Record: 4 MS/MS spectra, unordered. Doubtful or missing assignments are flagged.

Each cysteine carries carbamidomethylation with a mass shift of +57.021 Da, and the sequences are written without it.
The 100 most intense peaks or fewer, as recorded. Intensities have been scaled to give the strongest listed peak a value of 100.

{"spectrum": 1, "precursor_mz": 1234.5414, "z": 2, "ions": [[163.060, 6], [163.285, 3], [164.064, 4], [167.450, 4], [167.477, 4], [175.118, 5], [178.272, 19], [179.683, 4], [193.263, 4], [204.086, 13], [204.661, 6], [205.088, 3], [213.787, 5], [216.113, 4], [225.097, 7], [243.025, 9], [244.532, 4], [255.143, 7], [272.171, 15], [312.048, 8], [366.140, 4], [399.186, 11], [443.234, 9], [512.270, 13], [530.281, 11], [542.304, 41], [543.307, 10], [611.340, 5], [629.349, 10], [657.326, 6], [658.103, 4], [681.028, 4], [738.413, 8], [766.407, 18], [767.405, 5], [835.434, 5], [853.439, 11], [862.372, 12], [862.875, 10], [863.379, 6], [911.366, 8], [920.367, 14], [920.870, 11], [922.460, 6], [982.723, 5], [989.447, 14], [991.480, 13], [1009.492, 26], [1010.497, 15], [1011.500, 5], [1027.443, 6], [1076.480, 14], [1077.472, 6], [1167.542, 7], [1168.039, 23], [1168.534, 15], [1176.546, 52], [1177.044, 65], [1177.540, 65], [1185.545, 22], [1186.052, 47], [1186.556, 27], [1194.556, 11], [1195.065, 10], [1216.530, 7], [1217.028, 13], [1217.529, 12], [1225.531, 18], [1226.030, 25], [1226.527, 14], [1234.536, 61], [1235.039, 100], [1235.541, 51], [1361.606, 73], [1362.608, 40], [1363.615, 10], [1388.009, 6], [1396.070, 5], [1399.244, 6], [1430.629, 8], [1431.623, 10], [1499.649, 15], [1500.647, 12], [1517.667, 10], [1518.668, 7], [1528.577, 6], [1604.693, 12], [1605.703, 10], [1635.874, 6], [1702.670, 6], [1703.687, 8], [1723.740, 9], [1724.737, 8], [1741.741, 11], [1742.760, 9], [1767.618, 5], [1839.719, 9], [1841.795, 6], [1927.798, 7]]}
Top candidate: DLSTLVHSSS(+79.97)PSTSSNMDVGNPR
ID confidence: high, 90%
Close rivals: DLSTLVHSS(+79.97)SPSTSSNMDVGNPR - very low, 5%
The doubt is over which residue is modified.
Residues the ladder does not order: D1-L5, S9-S10, P11-T13, S15-M17, G20-N21
Matched peaks (top candidate): 175.118 = y1 | 225.097 = int. HS | 255.143 = y2-NH3 | 272.171 = y2 | 399.186 = b4-H2O | 443.234 = y4 | 512.270 = b5-H2O | 530.281 = b5 | 542.304 = y5 | 543.307 = y5 iso1 | 611.340 = b6-H2O | 629.349 = b6 | 657.326 = y6 | 738.413 = a7 | 766.407 = b7 | 767.405 = b7 iso1 | 835.434 = b8-H2O | 853.439 = b8 | 911.366 = y17-H2O^2 | 920.367 = y17^2 | 920.870 = y17^2 iso1 | 922.460 = b9-H2O | 989.447 = y9 | 1009.492 = b10-H3PO4 | 1010.497 = b10-H3PO4 iso1 | 1011.500 = b10-H3PO4 iso2 | 1076.480 = y10 | 1077.472 = y10 iso1 | 1185.545 = prec-H3PO4^2 | 1186.052 = prec-H3PO4^2 iso1 | 1186.556 = prec-H3PO4^2 iso2 | 1225.531 = prec-H2O^2 | 1226.030 = prec-H2O^2 iso1 | 1226.527 = prec-H2O^2 iso2 | 1234.536 = prec^2 | 1235.039 = prec^2 iso1 | 1235.541 = prec^2 iso2 | 1361.606 = y13 | 1362.608 = y13 iso1 | 1363.615 = y13 iso2 | 1430.629 = y14-H3PO4 | 1431.623 = y14-H3PO4 iso1 | 1517.667 = y15-H3PO4 | 1518.668 = y15-H3PO4 iso1 | 1604.693 = y16-H3PO4 | 1605.703 = y16-H3PO4 iso1 | 1702.670 = y16 | 1703.687 = y16 iso1 | 1741.741 = y17-H3PO4 | 1742.760 = y17-H3PO4 iso1 | 1839.719 = y17

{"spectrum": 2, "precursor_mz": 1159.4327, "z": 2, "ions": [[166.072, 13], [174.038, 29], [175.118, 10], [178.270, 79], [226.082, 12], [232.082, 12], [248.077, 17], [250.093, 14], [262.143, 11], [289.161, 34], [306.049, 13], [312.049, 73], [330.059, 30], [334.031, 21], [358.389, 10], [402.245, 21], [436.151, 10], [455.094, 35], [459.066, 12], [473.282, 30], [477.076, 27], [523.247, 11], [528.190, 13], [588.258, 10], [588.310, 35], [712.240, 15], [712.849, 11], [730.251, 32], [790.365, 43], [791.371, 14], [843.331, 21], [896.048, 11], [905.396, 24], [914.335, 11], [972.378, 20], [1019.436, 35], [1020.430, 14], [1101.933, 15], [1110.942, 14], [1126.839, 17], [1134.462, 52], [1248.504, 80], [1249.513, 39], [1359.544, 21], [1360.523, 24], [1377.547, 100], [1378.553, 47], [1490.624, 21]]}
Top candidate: LS(+79.97)DDDSDIENDNDSDDAINR
ID confidence: moderate, 70%
Close rivals: LSDDDS(+79.97)DIENDNDSDDAINR - very low, 30%
The doubt is over which residue is modified.
Matched peaks (top candidate): 175.118 = y1 | 289.161 = y2 | 402.245 = y3 | 473.282 = y4 | 528.190 = b5-H3PO4 | 588.310 = y5 | 730.251 = b7-H3PO4 | 790.365 = y7 | 791.371 = y7 iso1 | 843.331 = b8-H3PO4 | 905.396 = y8 | 972.378 = b9-H3PO4 | 1019.436 = y9 | 1020.430 = y9 iso1 | 1134.462 = y10 | 1248.504 = y11 | 1249.513 = y11 iso1 | 1359.544 = y12-H2O | 1360.523 = y12-NH3 | 1377.547 = y12 | 1378.553 = y12 iso1 | 1490.624 = y13

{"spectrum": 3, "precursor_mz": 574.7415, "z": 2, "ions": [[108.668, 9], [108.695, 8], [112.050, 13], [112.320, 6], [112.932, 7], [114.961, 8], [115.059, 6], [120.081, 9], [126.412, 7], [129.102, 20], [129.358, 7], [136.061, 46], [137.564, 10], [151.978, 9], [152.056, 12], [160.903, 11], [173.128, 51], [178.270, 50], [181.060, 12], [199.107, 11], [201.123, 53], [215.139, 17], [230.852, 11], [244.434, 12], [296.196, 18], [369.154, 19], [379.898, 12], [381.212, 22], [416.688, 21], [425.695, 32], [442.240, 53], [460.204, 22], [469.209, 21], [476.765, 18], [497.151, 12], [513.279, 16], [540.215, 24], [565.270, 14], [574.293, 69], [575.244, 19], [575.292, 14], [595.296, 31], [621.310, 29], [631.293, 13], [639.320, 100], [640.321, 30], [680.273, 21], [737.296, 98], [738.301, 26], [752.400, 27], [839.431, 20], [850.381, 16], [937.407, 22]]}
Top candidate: LSIGS(+79.97)APTS(+79.97)R
ID confidence: moderate, 75%
Close rivals: LSIGS(+79.97)APT(+79.97)SR - very low, 20%
The doubt is over which residue is modified.
Matched peaks (top candidate): 173.128 = a2 | 199.107 = int. PT | 201.123 = b2 | 296.196 = b3-H2O | 369.154 = y7-H3PO4^2 | 425.695 = y8-H3PO4^2 | 442.240 = y4-H3PO4 | 469.209 = y9-H3PO4^2 | 513.279 = y5-H3PO4 | 540.215 = y4 | 680.273 = y6-H3PO4 | 737.296 = y7-H3PO4 | 738.301 = y7-H3PO4 iso1 | 850.381 = y8-H3PO4 | 937.407 = y9-H3PO4

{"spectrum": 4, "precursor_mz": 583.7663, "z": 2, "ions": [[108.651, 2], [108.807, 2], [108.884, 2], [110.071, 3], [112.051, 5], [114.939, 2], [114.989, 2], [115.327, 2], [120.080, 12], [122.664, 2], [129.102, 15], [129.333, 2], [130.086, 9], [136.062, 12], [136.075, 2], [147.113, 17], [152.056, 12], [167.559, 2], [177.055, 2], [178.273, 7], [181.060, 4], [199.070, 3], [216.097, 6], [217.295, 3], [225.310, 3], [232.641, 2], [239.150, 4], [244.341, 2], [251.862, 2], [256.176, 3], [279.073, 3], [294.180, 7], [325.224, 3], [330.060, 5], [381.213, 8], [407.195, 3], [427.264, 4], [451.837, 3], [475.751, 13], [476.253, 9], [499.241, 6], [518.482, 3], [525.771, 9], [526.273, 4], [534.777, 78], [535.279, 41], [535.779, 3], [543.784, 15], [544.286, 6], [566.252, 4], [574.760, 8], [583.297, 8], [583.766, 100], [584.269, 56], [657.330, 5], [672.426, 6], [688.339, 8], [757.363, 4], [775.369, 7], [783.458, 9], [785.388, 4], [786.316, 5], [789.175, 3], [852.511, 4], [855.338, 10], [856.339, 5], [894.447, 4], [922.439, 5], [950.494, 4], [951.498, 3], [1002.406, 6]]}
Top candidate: VRS(+79.97)FSESFK
ID confidence: moderate, 65%
Close rivals: VRSFS(+79.97)ESFK - very low, 35%
The doubt is over which residue is modified.
Matched peaks (top candidate): 120.080 = F immonium | 129.102 = y1-H2O | 130.086 = y1-NH3 | 147.113 = y1 | 239.150 = b2-NH3 | 256.176 = b2 | 294.180 = y2 | 381.213 = y3 | 407.195 = y7-H3PO4^2 | 534.777 = prec-H3PO4^2 | 535.279 = prec-H3PO4^2 iso1 | 535.779 = prec-H3PO4^2 iso2 | 574.760 = prec-H2O^2 | 583.766 = prec^2 | 584.269 = prec^2 iso1 | 688.339 = b6-H3PO4 | 775.369 = b7-H3PO4 | 786.316 = b6 | 855.338 = b7-H2O | 856.339 = b7-H2O iso1 | 922.439 = b8-H3PO4 | 1002.406 = b8-H2O

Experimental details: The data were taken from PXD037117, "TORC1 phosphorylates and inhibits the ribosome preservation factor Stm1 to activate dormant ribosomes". Species listed for the study: Saccharomyces cerevisiae and Homo sapiens. Sample conditions: extract: phosphopeptides (Fe(III)-IMAC enrichment). MS used: Orbitrap Fusion Lumos.